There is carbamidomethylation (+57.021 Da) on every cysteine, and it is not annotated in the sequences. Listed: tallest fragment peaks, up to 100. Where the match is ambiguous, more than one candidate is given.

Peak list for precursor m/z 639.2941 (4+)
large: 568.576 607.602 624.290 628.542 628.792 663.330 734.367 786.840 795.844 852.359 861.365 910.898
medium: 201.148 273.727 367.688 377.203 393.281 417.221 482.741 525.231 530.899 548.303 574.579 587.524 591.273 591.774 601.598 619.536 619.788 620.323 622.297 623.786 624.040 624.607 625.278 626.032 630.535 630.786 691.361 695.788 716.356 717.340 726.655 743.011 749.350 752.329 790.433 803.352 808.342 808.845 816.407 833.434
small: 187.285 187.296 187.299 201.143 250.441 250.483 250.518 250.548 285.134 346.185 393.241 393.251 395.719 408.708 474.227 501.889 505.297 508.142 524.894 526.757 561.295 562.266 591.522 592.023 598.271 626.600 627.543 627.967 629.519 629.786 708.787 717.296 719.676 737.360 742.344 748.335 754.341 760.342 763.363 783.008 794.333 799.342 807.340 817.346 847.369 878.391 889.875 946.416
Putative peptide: FHTVRDEECSELSMVADK(+43.01)TEK (confidence 75%) or FHTVRDEECSELSMVADKTEK(+43.01) (confidence 15%)
The site of the modification is ambiguous.
Neutral mass: 2553.147 Da
Peak assignments, taking the likeliest candidate:
377.203 y3 +TEK
548.303 y4 +K(+43.01)
663.330 y5 +D
734.367 y6 +A
367.688 y6^2+
833.434 y7 +V
417.221 y7^2+
482.741 y8^2+ +M
285.134 b2 +FH
695.788 b11^2+
752.329 b12^2+ +L
501.889 b12^3+
795.844 b13^2+ +S
530.899 b13^3+
861.365 b14^2+ +M
574.579 b14^3+
910.898 b15^2+ +V
607.602 b15^3+
946.416 b16^2+ +A
726.655 b18^3+ +DK(+43.01)
760.342 b19^3+ +T
803.352 b20^3+ +E
716.356 y6-H2O
717.340 y6-NH3
816.407 y7-NH3
408.708 y7-NH3^2+
474.227 y8-NH3^2+
786.840 b13-H2O^2+
852.359 b14-H2O^2+

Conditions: The sample is from Mus musculus. Conditions of this sample: genotype: humanized sickle cell disease (Townes); material: urinary exosomes. For digestion, trypsin was used. Fragmentation was carried out by CID, with LTQ Orbitrap as the instrument.